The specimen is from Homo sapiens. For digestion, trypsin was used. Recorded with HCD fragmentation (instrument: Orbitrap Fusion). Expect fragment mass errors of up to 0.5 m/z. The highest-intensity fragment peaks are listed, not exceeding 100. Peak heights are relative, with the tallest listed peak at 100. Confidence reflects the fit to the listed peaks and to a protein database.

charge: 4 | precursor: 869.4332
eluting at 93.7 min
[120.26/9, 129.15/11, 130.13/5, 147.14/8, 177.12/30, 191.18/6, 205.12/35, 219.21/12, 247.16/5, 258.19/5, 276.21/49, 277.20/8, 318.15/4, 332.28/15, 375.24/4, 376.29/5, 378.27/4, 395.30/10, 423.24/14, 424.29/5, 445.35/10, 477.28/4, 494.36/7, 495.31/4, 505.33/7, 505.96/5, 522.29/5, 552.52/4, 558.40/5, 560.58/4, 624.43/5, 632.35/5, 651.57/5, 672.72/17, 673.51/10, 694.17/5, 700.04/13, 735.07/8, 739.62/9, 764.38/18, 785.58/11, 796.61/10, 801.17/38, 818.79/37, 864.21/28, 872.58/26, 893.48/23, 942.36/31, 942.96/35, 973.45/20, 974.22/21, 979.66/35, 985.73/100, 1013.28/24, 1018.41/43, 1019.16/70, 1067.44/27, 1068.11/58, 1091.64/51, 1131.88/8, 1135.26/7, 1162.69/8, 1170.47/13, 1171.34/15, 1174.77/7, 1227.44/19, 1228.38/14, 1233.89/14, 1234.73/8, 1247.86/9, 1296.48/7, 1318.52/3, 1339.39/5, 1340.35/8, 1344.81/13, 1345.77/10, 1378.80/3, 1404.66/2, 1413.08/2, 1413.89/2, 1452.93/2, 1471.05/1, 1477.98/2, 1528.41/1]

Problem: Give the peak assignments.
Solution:
- 276.21: b(3)
- 1018.41: y(26)^3
- 818.79: y(21)^3
- 205.12: b(2)
- 942.36: y(24)^3
- 177.12: a(2)
- 864.21: y(22)^3
- 872.58: y(8)
- 893.48: y(23)^3
- 973.45: b(25)^3
- 1227.44: y(21)^2
- 332.28: y(3)
- 423.24: b(4)
- 1233.89: b(21)^2
- 1170.47: y(20)^2
- 700.04: y(18)^3
- 785.58: y(7)
- 129.15: y(1)-H2O
- 445.35: y(4)
- 395.30: a(4)
- 120.26: Imm-F
- 147.14: y(1)
- 494.36: a(5)
- 522.29: b(5)
- 1339.39: y(23)^2
- 558.40: y(5)
- 632.35: b(11)^2
- 424.29: b(4) 13C
- 1378.80: b(12)

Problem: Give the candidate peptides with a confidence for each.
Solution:
#1 GFAFVEFSHLQDATRWMEANQHSLNILGQK, probability 99%

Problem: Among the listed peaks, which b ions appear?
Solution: b2, b3, b4, b5, b11, b12, b21 and b25.

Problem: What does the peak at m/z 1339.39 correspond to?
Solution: The ion at m/z 1339.39 is y(23)^2, corresponding to the last 23 residues (SHLQDATRWMEANQHSLNILGQK), charge 2+.

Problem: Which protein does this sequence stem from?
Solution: RNA-binding protein 10 (RBM10, P98175), residues 172 to 201.

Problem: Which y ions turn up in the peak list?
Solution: y1, y3, y4, y5, y7, y8, y18, y20, y21, y22, y23, y24 and y26.